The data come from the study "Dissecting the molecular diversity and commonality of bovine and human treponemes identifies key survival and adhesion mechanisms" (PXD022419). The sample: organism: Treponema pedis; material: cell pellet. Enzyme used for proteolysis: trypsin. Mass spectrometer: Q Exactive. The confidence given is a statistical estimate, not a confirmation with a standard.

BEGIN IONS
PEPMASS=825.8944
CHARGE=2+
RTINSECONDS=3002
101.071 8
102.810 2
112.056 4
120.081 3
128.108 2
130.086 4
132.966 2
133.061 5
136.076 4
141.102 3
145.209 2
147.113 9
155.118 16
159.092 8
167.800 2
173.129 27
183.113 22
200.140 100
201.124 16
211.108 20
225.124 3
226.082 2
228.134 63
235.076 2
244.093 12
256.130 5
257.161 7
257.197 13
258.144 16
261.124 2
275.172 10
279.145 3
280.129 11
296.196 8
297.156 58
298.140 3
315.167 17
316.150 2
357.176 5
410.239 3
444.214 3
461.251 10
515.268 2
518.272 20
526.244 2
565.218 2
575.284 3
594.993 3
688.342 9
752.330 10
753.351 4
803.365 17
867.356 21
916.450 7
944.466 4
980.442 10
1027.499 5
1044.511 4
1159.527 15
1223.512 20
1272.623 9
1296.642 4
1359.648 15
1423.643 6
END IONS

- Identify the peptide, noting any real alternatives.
  NLSIDQLDSM(ox)GWQK
How sure: 0.99
Lower-ranked matches: -

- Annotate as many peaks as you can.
  101.071 imm(Q)
130.086 y1-17
147.113 y1
159.092 imm(W)
173.129 int. LS-28
183.113 int. LS-18
200.140 a2
201.124 int. LS
211.108 b2-17
228.134 b2
235.076 int. SM(ox)
244.093 int. DQ
257.161 y2-18
258.144 y2-17
275.172 y2
297.156 b3-18
298.140 b3-17
315.167 b3
316.150 int. SID
357.176 int. IDQ
410.239 b4-18
461.251 y3
518.272 y4
526.244 b5-17
688.342 y6-64
752.330 y6
803.365 y7-64
867.356 y7
916.450 y8-64
980.442 y8
1044.511 y9-64
1223.512 y10
1272.623 y11-64
1359.648 y12-64
1423.643 y12